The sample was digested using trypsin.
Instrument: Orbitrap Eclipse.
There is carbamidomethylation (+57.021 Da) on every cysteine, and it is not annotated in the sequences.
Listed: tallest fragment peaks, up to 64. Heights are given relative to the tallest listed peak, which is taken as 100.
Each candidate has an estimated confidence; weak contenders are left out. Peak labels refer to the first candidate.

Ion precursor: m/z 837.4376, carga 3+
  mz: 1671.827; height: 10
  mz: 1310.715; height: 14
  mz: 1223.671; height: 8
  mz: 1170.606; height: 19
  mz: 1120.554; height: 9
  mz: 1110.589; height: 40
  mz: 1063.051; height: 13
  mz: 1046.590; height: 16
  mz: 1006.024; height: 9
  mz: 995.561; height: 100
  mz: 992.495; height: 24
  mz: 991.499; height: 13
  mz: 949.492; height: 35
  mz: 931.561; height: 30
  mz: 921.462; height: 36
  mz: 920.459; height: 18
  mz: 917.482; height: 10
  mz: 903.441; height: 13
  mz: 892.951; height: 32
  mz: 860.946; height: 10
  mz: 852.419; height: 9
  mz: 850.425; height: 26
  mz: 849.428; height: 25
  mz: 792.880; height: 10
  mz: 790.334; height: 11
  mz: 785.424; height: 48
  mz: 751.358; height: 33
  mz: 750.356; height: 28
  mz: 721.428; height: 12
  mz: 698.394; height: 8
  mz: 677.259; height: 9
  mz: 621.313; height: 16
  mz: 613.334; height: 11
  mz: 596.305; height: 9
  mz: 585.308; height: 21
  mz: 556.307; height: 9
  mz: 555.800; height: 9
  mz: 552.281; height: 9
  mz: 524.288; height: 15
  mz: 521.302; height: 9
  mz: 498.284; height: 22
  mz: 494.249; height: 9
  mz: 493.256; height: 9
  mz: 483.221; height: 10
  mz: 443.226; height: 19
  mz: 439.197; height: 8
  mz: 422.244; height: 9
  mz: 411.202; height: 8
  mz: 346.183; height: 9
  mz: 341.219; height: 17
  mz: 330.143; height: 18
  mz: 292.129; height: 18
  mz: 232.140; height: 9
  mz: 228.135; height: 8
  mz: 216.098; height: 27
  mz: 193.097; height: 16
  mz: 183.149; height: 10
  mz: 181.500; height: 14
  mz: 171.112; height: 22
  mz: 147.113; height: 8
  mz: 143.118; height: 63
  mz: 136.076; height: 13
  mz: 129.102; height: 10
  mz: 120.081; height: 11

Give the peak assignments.
147.113 y1
422.244 y3
585.308 y4
698.394 y5
785.424 y6
995.561 y8
498.284 y8²⁺
1110.589 y9
555.800 y9²⁺
1223.671 y10
1310.715 y11
1671.827 y14
892.951 y15²⁺
949.492 y16²⁺
1006.024 y17²⁺
1063.051 y18²⁺
1170.606 y20²⁺
171.112 b2
613.334 b6
129.102 y1-H2O
721.428 y6-CH4SO
931.561 y8-CH4SO
1046.590 y9-CH4SO
860.946 y15-CH4SO²⁺
483.221 b5-NH3
596.305 b6-NH3
143.118 a2
216.098 internal SQ
228.135 internal NL
330.143 internal SQN
341.219 internal NLL
443.226 internal SQNL
136.076 immonium Y

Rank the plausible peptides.
AVSQNLLLSNCSIDPISIYM[Oxidation]KK, probability 99%
Probable co-eluting peptide: GYAFLTM[Oxidation]DSEEGAQAAVEQFNGR (3+), giving y2 232.140, b3 292.129, y3 346.183, b4 439.197, y4 493.256, b5 552.281, y5 621.313, y6 750.356, y7 849.428, y8 920.459, y9 991.499